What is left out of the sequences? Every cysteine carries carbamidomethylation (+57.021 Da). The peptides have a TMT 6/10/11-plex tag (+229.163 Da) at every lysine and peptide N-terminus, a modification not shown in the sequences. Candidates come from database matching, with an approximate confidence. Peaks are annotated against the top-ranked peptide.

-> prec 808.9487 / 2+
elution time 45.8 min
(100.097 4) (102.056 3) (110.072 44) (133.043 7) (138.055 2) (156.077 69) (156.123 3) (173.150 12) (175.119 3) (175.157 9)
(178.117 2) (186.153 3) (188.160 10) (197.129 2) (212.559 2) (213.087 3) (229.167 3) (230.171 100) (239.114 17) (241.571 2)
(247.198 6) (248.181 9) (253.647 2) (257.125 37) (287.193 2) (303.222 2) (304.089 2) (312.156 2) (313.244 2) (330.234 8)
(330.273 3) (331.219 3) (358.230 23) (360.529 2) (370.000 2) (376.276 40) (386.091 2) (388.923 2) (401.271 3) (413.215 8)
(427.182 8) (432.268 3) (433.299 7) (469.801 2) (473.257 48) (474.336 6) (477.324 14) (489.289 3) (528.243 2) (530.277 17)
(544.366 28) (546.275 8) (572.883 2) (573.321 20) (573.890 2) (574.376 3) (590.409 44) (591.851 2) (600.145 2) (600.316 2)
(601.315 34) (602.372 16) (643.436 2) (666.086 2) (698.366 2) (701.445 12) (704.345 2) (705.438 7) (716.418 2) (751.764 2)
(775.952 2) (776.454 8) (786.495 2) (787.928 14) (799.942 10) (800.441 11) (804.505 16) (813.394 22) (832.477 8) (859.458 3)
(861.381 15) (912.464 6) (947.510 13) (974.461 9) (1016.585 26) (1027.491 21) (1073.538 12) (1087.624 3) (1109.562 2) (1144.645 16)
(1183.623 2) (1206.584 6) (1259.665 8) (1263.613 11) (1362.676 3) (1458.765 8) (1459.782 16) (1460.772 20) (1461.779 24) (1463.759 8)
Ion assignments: y1+ (376.276); y2+ (477.324); y3+ (590.409); y4+ (705.438); y5+ (804.505); y7+ (1016.585); y8+ (1087.624); y9+ (1144.645); y10+ (1259.665); b1+ (358.230); b2+ (473.257); b3+ (530.277); b4+ (601.315); b5+ (698.366); b6+ (813.394); b7+ (912.464); b8+ (1027.491); y5-H2O+ (786.495); a1+ (330.234); a4+ (573.321); precursor-H2O++ (799.942); precursor-NH3++ (800.441); PDV internal (312.156); PDVD internal (427.182); whole tag (230.171)
ID: QDGAPDVDITK (high, 99%)
PTMs: only the fixed ones | Formula: C64[13C]8H119N15[15N]2O24 | Theoretical neutral mass: 1615.8823 Da | Precursor mass error: +0.3 ppm | Explained intensity: 47% | Backbone bonds with an ion: 10 of 10 | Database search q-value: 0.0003 | Protein's organism: Oreochromis niloticus | Order not fixed by the main ion series: none
Further peaks fit a co-eluting peptide: NSDEADLVPAK (2+, m/z 808.95): y3+ (544.366); b3+ (546.275); y4+ (643.436); b6+ (861.381); b7+ (974.461); b8+ (1073.538)

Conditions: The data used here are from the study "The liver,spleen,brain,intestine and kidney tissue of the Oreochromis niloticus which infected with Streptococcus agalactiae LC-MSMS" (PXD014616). Biological source: Oreochromis niloticus niloticus. Experimental condition: fraction: 5. Peptides were generated by digestion with trypsin. MS instrument: Q Exactive | fragmentation: HCD.